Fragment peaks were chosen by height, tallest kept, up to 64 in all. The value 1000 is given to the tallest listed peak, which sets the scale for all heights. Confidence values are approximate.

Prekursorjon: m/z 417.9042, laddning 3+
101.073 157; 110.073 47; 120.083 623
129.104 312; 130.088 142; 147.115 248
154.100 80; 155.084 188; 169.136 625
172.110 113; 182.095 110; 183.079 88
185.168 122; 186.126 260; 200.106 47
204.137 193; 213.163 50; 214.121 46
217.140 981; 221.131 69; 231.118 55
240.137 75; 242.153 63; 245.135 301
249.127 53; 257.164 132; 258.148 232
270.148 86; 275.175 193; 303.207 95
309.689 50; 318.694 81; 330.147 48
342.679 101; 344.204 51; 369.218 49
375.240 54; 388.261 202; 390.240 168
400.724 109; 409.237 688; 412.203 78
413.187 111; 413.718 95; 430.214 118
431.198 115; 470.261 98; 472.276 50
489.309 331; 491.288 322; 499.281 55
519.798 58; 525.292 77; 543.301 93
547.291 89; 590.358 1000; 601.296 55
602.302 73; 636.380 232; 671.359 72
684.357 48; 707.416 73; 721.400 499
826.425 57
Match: NVVIAAHGN[Deamidated]SLR 0.70
Neutral mass: 1250.691 Da
Fragment assignments:
101.073 157 (unknown); 110.073 47 (imm(H)); 120.083 623 (unknown)
129.104 312 (unknown); 130.088 142 (unknown); 147.115 248 (unknown)
154.100 80 (unknown); 155.084 188 (unknown); 169.136 625 (unknown)
172.110 113 (unknown); 182.095 110 (unknown); 183.079 88 (unknown)
185.168 122 (unknown); 186.126 260 (a(2)); 200.106 47 (unknown)
204.137 193 (unknown); 213.163 50 (unknown); 214.121 46 (b(2))
217.140 981 (unknown); 221.131 69 (unknown); 231.118 55 (unknown)
240.137 75 (unknown); 242.153 63 (unknown); 245.135 301 (unknown)
249.127 53 (unknown); 257.164 132 (unknown); 258.148 232 (unknown)
270.148 86 (unknown); 275.175 193 (unknown); 303.207 95 (unknown)
309.689 50 (unknown); 318.694 81 (unknown); 330.147 48 (unknown)
342.679 101 (y(6)^2+); 344.204 51 (b(7)-H2O^2+); 369.218 49 (unknown)
375.240 54 (y(3)); 388.261 202 (unknown); 390.240 168 (unknown)
400.724 109 (unknown); 409.237 688 (unknown); 412.203 78 (unknown)
413.187 111 (unknown); 413.718 95 (y(8)^2+); 430.214 118 (unknown)
431.198 115 (unknown); 470.261 98 (y(9)^2+); 472.276 50 (unknown)
489.309 331 (unknown); 491.288 322 (unknown); 499.281 55 (unknown)
519.798 58 (y(10)^2+); 525.292 77 (unknown); 543.301 93 (unknown)
547.291 89 (y(5)); 590.358 1000 (unknown); 601.296 55 (unknown)
602.302 73 (unknown); 636.380 232 (unknown); 671.359 72 (unknown)
684.357 48 (y(6)); 707.416 73 (unknown); 721.400 499 (unknown)
826.425 57 (y(8))

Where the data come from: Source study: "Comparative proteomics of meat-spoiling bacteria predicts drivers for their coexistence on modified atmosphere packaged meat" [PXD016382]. The sample: material: bacterial cells; medium: meat simulation medium; time: exponential growth phase. The proteins were cleaved with trypsin. Data were collected with HCD fragmentation on Q Exactive HF-X.